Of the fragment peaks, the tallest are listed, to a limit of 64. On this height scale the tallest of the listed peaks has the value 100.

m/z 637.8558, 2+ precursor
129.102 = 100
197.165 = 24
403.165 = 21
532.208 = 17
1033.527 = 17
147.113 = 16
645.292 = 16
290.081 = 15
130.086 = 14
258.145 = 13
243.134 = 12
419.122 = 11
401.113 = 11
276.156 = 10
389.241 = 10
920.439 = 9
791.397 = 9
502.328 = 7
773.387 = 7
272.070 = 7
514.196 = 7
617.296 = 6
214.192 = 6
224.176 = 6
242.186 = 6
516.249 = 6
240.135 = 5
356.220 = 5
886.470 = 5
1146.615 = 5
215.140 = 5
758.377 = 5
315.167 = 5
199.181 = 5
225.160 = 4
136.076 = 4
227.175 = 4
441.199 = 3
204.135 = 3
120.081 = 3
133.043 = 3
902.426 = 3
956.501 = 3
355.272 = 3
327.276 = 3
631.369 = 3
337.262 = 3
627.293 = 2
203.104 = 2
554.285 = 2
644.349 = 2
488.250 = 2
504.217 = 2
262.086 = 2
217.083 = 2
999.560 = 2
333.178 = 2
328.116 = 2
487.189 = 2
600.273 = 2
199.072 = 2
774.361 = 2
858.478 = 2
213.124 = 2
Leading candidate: KIIEC(+57.02)ELLEK (99%)
PTMs: carbamidomethylation on C5
Theoretical neutral mass: 1273.6952 Da
Share of listed intensity explained: 68%
Cleavages seen: 9 of 9
Species: Treponema denticola
Order taken from the database: none
Peak assignments: 129.102 (y1-H2O), 130.086 (y1-NH3), 133.043 (immonium C(cam)), 147.113 (y1), 214.192 (a2), 224.176 (b2-H2O), 225.160 (b2-NH3), 242.186 (b2), 258.145 (y2-H2O), 276.156 (y2), 327.276 (a3), 337.262 (b3-H2O), 355.272 (b3), 356.220 (int IIE), 389.241 (y3), 401.113 (int EC(+57.02)E-H2O), 403.165 (int IEC(+57.02)), 419.122 (int EC(+57.02)E), 502.328 (y4), 516.249 (int IIEC(+57.02)), 532.208 (int IEC(+57.02)E), 631.369 (y5), 644.349 (b5), 773.387 (b6), 774.361 (y6-NH3), 791.397 (y6), 858.478 (a7), 886.470 (b7), 902.426 (y7-H2O), 920.439 (y7), 999.560 (b8), 1033.527 (y8), 1146.615 (y9)

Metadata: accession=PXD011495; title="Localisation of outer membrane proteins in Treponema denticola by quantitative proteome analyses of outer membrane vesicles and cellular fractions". Species of origin: Treponema denticola ATCC 35405. Recorded for this sample: strain: ATCC 35405. Enzyme: trypsin. Instrument = Q Exactive; fragmentation = HCD.